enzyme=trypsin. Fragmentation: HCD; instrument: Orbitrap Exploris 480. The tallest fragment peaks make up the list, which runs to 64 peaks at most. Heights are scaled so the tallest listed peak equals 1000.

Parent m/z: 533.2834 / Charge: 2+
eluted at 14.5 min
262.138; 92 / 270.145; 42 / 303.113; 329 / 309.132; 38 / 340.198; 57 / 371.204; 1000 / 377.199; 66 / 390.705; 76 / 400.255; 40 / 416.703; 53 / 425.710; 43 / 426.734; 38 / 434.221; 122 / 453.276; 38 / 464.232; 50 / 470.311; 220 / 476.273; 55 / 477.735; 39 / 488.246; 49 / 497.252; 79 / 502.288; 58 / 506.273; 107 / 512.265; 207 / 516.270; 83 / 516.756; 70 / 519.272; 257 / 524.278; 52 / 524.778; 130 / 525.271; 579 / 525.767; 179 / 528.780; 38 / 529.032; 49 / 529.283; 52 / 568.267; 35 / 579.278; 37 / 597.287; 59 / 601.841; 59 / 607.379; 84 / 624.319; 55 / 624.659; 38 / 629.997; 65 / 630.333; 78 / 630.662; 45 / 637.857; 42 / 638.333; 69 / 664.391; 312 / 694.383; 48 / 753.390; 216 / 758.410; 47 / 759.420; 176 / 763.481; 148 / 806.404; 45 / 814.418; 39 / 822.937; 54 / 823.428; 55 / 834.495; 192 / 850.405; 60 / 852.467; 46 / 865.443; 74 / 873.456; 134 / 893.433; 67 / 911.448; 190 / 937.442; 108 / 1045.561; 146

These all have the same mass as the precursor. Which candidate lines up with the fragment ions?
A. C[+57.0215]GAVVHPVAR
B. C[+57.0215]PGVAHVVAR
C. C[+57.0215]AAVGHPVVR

C fits best.

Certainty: 0.99
Interpreted peaks:
* 303.113 = b3
* 453.276 = y9 2+
* 470.311 = y4
* 524.278 = parent-H2O 2+
* 524.778 = parent-NH3 2+
* 607.379 = y5
* 664.391 = y6
* 834.495 = y8
* 873.456 = b9-H2O